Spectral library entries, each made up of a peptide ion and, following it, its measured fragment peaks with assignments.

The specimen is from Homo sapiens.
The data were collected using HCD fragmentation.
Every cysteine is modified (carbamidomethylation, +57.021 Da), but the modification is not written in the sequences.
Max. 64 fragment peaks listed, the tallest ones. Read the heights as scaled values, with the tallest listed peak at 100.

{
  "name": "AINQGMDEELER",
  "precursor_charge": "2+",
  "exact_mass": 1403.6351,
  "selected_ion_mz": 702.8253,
  "Mz": [129.102,132.077,147.113,157.134,159.092,171.150,175.120,185.093,185.129,199.145,218.150,226.083,243.086,243.109,274.014,282.143,284.010,286.177,297.029,299.172,300.131,304.161,308.171,313.024,315.041,316.199,406.458,413.205,417.246,465.960,471.989,473.719,476.821,496.993,507.973,508.724,517.234,520.996,539.008,544.740,546.289,549.258,569.079,576.871,593.243,593.741,610.771,658.378,663.299,675.333,681.266,769.393,790.359,849.378,921.402,946.430,978.422,1033.462,1089.462,1106.489,1203.505,1220.535,1344.555,1450.808],
  "intensity": [5,12,4,36,4,43,16,4,17,32,8,11,3,30,3,3,13,11,3,8,3,5,3,4,36,4,3,5,9,3,14,23,3,16,5,3,24,3,14,10,12,4,2,13,17,18,5,12,12,23,3,5,31,14,24,31,100,41,17,10,10,28,5,3],
  "annotation": ["","","","a_2","","","y_1","","b_2","","","","","internal NQ","","b_3-17","","","","b_3","internal NQG","y_2","","","","","","","y_3","","","","","","","","","","","y_9-18(2+)","y_4","","","","","","y_10(2+)","","","y_5","","","y_6","","y_7","","y_8","","y_9-17","y_9","y_10-17","y_10","",""]
}
Posterior probability: 99%

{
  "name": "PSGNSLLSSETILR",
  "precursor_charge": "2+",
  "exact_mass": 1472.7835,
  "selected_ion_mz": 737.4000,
  "Mz": [110.071,120.080,121.371,129.102,147.112,157.097,159.076,168.774,173.128,175.118,181.097,183.149,185.092,201.123,210.125,211.144,223.972,242.112,288.204,298.176,311.132,327.166,328.161,330.128,337.541,356.156,408.152,425.174,426.162,443.189,460.278,480.436,493.233,502.335,520.257,526.272,528.278,538.262,539.253,641.361,652.327,663.824,669.354,712.398,718.403,727.402,727.894,728.890,734.335,755.279,758.850,805.438,851.447,918.523,920.521,1030.566,1031.604,1118.637,1232.671,1289.704,1317.938,1358.738,1367.738,1376.739],
  "intensity": [4,6,2,17,3,16,3,3,5,20,2,5,21,3,3,4,3,5,5,3,5,3,6,4,5,17,13,7,5,4,4,4,5,14,5,5,9,9,5,6,6,5,6,7,20,4,9,23,5,5,5,100,5,97,5,6,28,29,5,26,6,5,6,33],
  "annotation": ["","","","","","a_2","","","internal SL-28","y_1","","","b_2","internal SL","","","","b_3","y_2","","","","a_4","","","b_4","","b_5-18","b_5-17","b_5","","","","y_4","","","","b_6-18","","a_7","b_7-17","","b_7","","y_6","","","prec-17(2+)","","","","y_7","","y_8","","","y_9","y_10","y_11","y_12","","y_13-18","","y_13"]
}
Posterior probability: 99%

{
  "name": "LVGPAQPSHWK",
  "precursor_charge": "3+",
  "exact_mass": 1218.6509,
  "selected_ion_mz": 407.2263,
  "Mz": [101.072,103.022,110.072,120.081,127.087,129.053,129.103,130.087,134.994,141.103,147.113,153.004,155.082,157.134,159.092,169.097,185.130,185.165,198.125,208.108,213.160,223.046,226.119,235.105,237.136,243.146,266.114,297.156,301.142,304.141,322.151,327.673,333.194,347.169,350.688,354.177,379.173,382.698,383.188,383.241,438.271,467.236,470.256,475.747,477.677,482.307,495.745,504.259,508.233,525.252,526.244,551.248,553.790,557.287,560.770,636.323,641.269,654.337,675.320,764.381,765.372,782.393,836.405,853.433],
  "intensity": [14,8,29,24,30,4,28,9,23,6,17,13,42,5,6,6,4,100,4,4,23,4,23,16,7,24,4,9,4,5,10,7,17,35,8,18,5,5,4,6,5,5,7,19,4,7,5,34,9,9,5,13,5,7,6,6,5,84,5,5,15,5,5,17],
  "annotation": ["immonium Q","","immonium H","","internal GP-28","","y_1-18","y_1-17","","internal PA-28","y_1","","internal GP","","immonium W","internal PA","","a_2","internal QP-28","","b_2","","internal QP","","","","","internal PAQ","","internal PSH-18","internal PSH","y_5(2+)","y_2","","","internal GPAQ","","y_6-18(2+)","y_6-17(2+)","","b_5","y_8-17(2+)","y_3","y_8(2+)","","","y_9-17(2+)","y_9(2+)","internal PSHW","","","","y_10(2+)","y_4","","y_5-18","","y_5","","y_6-18","y_6-17","y_6","y_7-17","y_7"]
}
Posterior probability: 99%

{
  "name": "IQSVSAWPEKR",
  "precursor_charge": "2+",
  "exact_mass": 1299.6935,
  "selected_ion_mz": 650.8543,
  "Mz": [115.054,120.081,125.006,129.103,130.065,131.118,132.081,136.076,144.080,144.976,157.134,159.092,170.061,175.119,186.129,229.181,241.134,242.151,258.160,286.155,302.916,311.172,329.183,378.237,383.808,452.303,526.962,529.308,585.801,682.477,715.388,786.425,873.461,973.529,1059.556,1072.067,1241.265],
  "intensity": [9,10,8,11,22,11,14,10,10,9,18,55,13,20,13,11,12,25,56,19,13,16,18,16,13,16,15,99,17,16,32,30,99,17,100,17,18],
  "annotation": ["","","","","","","","","","","","immonium W","","y_1","","","","b_2","","","","b_3-18","b_3","","","","","y_4","y_10-17(2+)","","y_5","y_6","y_7","","y_9","",""]
}
Posterior probability: 99%

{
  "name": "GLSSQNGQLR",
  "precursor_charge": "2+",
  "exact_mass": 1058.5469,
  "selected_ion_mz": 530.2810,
  "Mz": [129.067,139.049,143.118,147.076,148.611,157.061,158.092,171.113,175.071,175.119,216.099,217.083,218.235,226.082,240.134,241.563,258.145,264.132,271.177,283.141,285.119,288.203,309.155,327.166,340.676,341.164,349.190,358.195,362.201,369.679,393.200,401.710,416.260,418.702,419.203,427.219,427.715,436.223,445.230,454.132,456.260,473.284,494.749,502.262,512.269,512.767,521.279,570.302,575.176,587.328,645.315,667.387,681.330,698.363,715.384,784.404,785.399,802.418,853.420,871.444,872.425,889.449],
  "intensity": [2,1,86,4,1,3,1,47,9,21,4,1,1,2,9,1,13,2,3,2,3,36,4,8,2,2,11,4,2,2,3,3,8,3,3,11,4,8,4,2,2,43,3,2,3,3,8,3,2,76,11,2,3,19,52,3,7,48,3,8,12,100],
  "annotation": ["","","a_2","internal SS-28","","internal SS-18","y_1-17","b_2","internal SS","y_1","internal SQ","","","","b_3-18","","b_3","","y_2-17","","","y_2","","b_4-18","","","","y_6(2+)","","","y_7-17(2+)","y_7(2+)","y_3","","","","","y_8-18(2+)","y_8(2+)","","y_4-17","y_4","","","","","prec-18(2+)","y_5-17","","y_5","","","","y_6-17","y_6","y_7-18","y_7-17","y_7","","y_8-18","y_8-17","y_8"]
}
Posterior probability: 99%